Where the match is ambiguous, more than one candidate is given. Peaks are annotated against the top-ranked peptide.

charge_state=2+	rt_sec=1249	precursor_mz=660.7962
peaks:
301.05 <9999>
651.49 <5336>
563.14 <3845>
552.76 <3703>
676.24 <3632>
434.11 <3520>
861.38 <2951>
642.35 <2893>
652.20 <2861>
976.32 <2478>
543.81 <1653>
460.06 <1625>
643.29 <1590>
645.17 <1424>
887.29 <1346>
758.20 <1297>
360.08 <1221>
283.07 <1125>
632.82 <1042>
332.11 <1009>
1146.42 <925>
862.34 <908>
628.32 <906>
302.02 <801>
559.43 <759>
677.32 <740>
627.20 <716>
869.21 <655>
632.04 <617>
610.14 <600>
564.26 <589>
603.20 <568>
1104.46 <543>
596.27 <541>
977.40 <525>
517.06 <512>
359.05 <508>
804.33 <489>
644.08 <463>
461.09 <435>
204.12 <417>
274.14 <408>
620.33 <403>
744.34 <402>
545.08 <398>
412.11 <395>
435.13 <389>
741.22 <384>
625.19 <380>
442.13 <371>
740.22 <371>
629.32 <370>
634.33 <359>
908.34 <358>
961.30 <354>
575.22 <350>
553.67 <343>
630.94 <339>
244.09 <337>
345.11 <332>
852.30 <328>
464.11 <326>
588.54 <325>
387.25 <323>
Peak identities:
| m/z | ion |
|---|---|
| 274.14 | y2 |
| 434.11 | y3 |
| 563.14 | y4 |
| 676.24 | y5 |
| 804.33 | y6 |
| 861.38 | y7 |
| 976.32 | y8 |
| 1104.46 | y9 |
| 552.76 | y9++ |
| 610.14 | y10++ |
| 345.11 | b3 |
| 460.06 | b4 |
| 517.06 | b5 |
| 645.17 | b6 |
| 758.20 | b7 |
| 887.29 | b8 |
| 1146.42 | b10 |
| 545.08 | y4-H2O |
| 543.81 | y9-H2O++ |
| 442.13 | b4-H2O |
| 627.20 | b6-H2O |
| 740.22 | b7-H2O |
| 741.22 | b7-NH3 |
| 869.21 | b8-H2O |
| 651.49 | parent-H2O++ |
| 435.13 | y3 13C |
| 461.09 | b4 13C |
| 564.26 | y4 13C |
| 677.32 | y5 13C |
| 862.34 | y7 13C |
| 977.40 | y8 13C |
Call: TDQN[+0.9840]GQLEC[+57.0215]VR
ID confidence: confident, 99%
Competing matches: none found
Formula: C51H85N17O22S
Theoretical neutral mass: 1319.5776 Da
Intensity explained: 57%
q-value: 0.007
Observed mass: 1319.578 Da

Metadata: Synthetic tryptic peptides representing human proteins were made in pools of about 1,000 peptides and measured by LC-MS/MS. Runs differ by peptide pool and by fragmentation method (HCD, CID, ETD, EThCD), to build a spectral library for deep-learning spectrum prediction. Fragmentation: CID; instrument: Orbitrap Fusion ETD. Low-resolution MS/MS; allow 0.5 m/z on fragment masses. Origin: chemical peptide synthesis.